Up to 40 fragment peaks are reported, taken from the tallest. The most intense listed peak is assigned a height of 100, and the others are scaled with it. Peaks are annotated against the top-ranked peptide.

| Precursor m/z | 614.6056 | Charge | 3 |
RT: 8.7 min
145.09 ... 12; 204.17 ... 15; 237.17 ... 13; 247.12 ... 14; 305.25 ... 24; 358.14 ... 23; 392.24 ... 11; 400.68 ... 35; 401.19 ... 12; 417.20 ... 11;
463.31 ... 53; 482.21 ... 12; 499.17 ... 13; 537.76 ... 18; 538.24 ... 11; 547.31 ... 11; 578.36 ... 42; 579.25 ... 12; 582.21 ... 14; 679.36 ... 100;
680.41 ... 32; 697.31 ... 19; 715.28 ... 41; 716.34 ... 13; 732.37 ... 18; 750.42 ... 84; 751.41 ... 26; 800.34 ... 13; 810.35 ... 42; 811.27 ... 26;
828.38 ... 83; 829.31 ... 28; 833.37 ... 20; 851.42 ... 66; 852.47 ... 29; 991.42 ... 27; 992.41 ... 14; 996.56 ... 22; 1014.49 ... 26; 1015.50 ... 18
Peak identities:
679.36  y7
750.42  y8
828.38  b7
851.42  y9
463.31  y5
578.36  y6
810.35  b7-18
715.28  b6
680.41  y7 M+1
852.47  y9 M+1
829.31  b7 M+1
991.42  b8
1014.49  y10
751.41  y8 M+1
811.27  b7-18 M+1
305.25  y3
358.14  b6^2
697.31  b6-18
1015.50  y10 M+1
537.76  b9-18^2
204.17  y2
992.41  b8 M+1
247.12  a2
582.21  b10^2
716.34  b6 M+1
800.34  a7
499.17  b4
579.25  y6 M+1
482.21  b4-17
417.20  y9-18^2
Proposed sequence: C[+57.0215]NSHDTIYTATDGTTGK 99%
Modifications: carbamidomethylation on C1
Theoretical neutral mass: 1840.7898 Da
Mass error: +2.8 ppm
Explained intensity: 85%
Backbone bonds with an ion: 10 of 16
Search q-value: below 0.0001
Organism: Nitrosopumilus maritimus
Observed mass: 1840.795 Da

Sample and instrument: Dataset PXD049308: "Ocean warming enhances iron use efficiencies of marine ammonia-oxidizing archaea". The biological source of the sample is Nitrosopumilus maritimus SCM1. Recorded for this sample: strain: SCM1; material: whole cells; medium: trace metal clean medium with 1 mM ammonia. Digested with trypsin. Acquired on Orbitrap Fusion. MS2 resolution: low (0.5 m/z tolerance).